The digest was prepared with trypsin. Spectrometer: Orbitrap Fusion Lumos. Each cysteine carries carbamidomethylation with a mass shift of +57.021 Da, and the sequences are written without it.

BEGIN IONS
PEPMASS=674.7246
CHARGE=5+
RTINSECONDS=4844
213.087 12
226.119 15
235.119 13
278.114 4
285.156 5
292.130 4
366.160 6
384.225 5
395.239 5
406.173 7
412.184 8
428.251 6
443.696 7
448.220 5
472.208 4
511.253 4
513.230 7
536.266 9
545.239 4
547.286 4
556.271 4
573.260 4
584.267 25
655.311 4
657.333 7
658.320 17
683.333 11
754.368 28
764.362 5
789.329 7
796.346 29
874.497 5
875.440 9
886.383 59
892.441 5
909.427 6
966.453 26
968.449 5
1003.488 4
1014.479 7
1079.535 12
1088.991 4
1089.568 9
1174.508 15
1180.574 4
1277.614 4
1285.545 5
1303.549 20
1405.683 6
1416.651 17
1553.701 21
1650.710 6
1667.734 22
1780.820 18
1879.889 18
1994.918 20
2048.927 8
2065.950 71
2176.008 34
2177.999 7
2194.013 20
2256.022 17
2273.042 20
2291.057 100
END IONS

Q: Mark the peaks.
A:
y3: 472.208
y4: 573.260
y6: 789.329
y7: 886.383
y7(2+): 443.696
y8: 1014.479
y9: 1174.508
y10: 1303.549
y12: 1553.701
y13: 1667.734
y14: 1780.820
y15: 1879.889
y16: 1994.918
y17: 2065.950
y18: 2194.013
y19: 2291.057
y19(3+): 764.362
b5: 536.266
b6: 683.333
b7: 754.368
b9: 966.453
b10: 1079.535
y10-H2O: 1285.545
y13-NH3: 1650.710
y17-NH3: 2048.927
y18-H2O: 2176.008
y18-NH3(2+): 1088.991
y19-H2O: 2273.042
internal-PD: 213.087
internal-PQ: 226.119
internal-PH: 235.119
internal-PHM: 366.160
internal-PQAD: 412.184
internal-PQADV: 511.253
internal-PHMF: 513.230
internal-PHMFA: 584.267

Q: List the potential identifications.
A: AVPHMFAPDIPQADVINHLECKPDTTHCR
Estimated probability: 99%
Alternative assignments: n/a

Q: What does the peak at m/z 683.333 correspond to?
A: m/z 683.333, ion b6, the first 6 residues (AVPHMF), charge 1+.